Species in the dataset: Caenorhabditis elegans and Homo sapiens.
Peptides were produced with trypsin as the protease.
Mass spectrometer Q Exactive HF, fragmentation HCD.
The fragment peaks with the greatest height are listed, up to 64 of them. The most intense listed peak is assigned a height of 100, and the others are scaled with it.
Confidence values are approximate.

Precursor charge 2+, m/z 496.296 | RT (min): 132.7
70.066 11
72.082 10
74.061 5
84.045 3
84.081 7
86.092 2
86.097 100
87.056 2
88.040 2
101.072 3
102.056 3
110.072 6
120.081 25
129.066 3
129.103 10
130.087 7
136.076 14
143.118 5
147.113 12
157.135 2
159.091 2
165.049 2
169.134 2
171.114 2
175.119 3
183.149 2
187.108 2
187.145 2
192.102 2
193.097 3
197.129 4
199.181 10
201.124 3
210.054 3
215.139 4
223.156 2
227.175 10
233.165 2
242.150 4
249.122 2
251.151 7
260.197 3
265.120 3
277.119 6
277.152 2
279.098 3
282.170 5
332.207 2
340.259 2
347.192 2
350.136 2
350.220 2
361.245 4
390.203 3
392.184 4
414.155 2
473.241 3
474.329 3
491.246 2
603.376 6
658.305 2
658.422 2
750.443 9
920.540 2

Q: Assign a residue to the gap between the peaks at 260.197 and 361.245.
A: The interval measures 101.048 and matches threonine (T), residue mass 101.048.

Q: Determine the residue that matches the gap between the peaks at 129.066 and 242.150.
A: It works out to 113.084, which fits leucine or isoleucine (L/I) (residue mass 113.084).

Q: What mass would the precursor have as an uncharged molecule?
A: Subtract 1.00728 from the m/z and multiply the result by 2: 990.577 Da.

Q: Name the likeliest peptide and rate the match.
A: AGLFELTIK
Match confidence: 99%

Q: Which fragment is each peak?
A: 74.061: T immonium, 84.045: E-H2O immonium, 84.081: K-NH3 immonium, 86.097: L/I immonium, 101.072: a(2), 102.056: E immonium, 120.081: F immonium, 129.066: b(2), 129.103: y(1)-H2O, 130.087: y(1)-NH3, 143.118: int(GL-CO), 147.113: y(1), 171.114: int(GL), 187.145: int(LT-CO), 197.129: int(LT-H2O), 215.139: int(LT), 242.150: b(3), 249.122: int(FE-CO), 260.197: y(2), 277.119: int(FE), 361.245: y(3), 390.203: int(LFE), 474.329: y(4), 603.376: y(5), 750.443: y(6), 920.540: y(8)